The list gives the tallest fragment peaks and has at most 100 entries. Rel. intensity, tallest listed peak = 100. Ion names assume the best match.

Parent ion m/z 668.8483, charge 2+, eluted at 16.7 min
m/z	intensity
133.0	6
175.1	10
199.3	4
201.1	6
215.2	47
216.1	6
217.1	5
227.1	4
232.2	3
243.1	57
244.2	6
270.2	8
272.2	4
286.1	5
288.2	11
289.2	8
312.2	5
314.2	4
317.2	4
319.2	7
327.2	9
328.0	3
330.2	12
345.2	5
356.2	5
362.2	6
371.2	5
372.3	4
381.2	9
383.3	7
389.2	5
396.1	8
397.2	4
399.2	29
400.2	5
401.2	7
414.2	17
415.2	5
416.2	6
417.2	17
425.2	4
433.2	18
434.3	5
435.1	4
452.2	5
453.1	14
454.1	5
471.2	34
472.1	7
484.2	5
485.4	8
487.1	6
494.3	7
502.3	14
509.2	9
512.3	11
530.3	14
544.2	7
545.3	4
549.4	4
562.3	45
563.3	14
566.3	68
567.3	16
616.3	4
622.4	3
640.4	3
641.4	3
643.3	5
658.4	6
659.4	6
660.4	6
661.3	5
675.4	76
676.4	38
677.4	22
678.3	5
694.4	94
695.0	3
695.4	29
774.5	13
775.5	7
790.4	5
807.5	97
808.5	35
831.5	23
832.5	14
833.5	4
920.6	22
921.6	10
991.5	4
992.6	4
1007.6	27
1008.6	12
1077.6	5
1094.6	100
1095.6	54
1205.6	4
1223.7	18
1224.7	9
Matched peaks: y1 +R (175.1); y2 +N (289.2); y3 +Y (452.2); y4 +G (509.2); y5 +G (566.3); y6 +Q (694.4); y7 +I (807.5); y8 +L (920.6); y9 +S (1007.6); y10 +S (1094.6); y11 +E (1223.7); b2 +IE (243.1); b3 +S (330.2); b4 +S (417.2); b5 +L (530.3); y2-NH3 (272.2); y5-NH3 (549.4); y7-NH3 (790.4); y10-NH3 (1077.6); y11-H2O (1205.6); b3-H2O (312.2); b4-H2O (399.2); b5-H2O (512.3); a2 (215.2); a4 (389.2); a5 (502.3); y5 13C (567.3); y7 13C (808.5); y8 13C (921.6); y9 13C (1008.6); y10 13C (1095.6); y11 13C (1224.7)
Possible peptides:
1. IESSLIQGGYNR	almost certain
Elemental formula: C57H93N17O20; Theoretical neutral mass: 1335.6783 Da; Share of listed intensity explained: 56%; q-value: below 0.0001; Protein: Radical SAM domain protein (Nmar_0336, A9A448); Residues: 67-78; Precursor neutral mass: 1335.682 Da; Order taken from the database: none

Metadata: Species sampled: Nitrosopumilus maritimus SCM1. Experimental condition: strain: SCM1; material: whole cells; medium: trace metal clean medium with 1 mM ammonia. Enzyme: trypsin. The measurements were made on Orbitrap Fusion. Fragment tolerance: 0.5 m/z.